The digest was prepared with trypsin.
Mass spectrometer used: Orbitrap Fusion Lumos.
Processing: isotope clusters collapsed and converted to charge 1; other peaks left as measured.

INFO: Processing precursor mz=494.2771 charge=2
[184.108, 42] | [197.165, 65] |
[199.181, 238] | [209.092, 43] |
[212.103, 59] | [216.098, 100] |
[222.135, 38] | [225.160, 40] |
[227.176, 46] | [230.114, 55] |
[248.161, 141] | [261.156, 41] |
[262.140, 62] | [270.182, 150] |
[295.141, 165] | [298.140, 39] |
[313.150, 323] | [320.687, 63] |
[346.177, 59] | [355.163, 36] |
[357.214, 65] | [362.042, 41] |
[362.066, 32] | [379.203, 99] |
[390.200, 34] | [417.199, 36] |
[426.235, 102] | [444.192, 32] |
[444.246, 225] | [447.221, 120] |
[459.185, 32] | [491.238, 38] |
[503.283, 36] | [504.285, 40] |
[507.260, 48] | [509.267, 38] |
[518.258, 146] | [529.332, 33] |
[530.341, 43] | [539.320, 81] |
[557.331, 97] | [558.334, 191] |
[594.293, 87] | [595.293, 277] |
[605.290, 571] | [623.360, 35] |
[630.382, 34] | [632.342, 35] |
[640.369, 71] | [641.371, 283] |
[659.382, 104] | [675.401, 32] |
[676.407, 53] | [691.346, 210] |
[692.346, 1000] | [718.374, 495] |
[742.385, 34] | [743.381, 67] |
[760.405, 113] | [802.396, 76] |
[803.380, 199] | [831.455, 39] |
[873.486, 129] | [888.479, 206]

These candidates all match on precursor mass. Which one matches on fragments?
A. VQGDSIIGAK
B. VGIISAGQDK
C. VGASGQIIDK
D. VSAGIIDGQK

The answer is B. Per candidate, the matched b and y ions number 2 for A, 9 for B, 4 for C and 2 for D.

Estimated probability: 99%
Assignments: internal SAG = 216.098; y2 = 262.140; b3 = 270.182; y3 = 390.200; y4 = 447.221; y5 = 518.258; y6 = 605.290; y7 = 718.374; y8 = 831.455; y9 = 888.479